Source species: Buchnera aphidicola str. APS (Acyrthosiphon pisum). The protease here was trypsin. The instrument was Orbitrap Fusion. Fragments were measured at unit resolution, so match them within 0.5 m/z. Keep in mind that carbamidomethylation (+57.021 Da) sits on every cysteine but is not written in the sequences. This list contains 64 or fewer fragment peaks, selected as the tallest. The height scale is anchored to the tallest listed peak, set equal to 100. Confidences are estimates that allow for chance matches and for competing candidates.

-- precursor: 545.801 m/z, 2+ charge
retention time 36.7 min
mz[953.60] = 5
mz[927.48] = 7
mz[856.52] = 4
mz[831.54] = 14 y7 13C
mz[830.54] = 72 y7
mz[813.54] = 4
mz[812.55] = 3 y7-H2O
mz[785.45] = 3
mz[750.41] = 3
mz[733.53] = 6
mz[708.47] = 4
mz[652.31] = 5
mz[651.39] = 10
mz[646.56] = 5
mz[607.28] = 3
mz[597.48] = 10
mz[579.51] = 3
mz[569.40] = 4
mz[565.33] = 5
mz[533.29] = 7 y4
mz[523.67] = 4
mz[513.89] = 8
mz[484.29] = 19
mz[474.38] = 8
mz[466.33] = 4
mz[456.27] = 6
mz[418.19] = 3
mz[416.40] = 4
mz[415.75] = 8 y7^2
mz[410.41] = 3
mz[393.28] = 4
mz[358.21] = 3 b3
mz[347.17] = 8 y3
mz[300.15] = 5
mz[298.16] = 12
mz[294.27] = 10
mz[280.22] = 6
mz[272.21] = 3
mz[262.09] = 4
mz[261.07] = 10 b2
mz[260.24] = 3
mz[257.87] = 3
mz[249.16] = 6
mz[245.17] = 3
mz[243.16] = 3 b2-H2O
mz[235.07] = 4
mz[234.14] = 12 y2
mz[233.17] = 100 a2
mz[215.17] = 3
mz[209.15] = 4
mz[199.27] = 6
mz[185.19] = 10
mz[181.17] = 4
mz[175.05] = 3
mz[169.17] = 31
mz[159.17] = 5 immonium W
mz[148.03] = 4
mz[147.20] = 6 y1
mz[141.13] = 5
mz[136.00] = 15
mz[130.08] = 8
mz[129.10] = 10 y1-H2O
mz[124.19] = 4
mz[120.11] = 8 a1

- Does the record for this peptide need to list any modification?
  Yes. On the peptide: oxidation on M1.

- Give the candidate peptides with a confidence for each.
  M[Oxidation]IPSLWISK
Posterior probability: 99%
Competing matches: n/a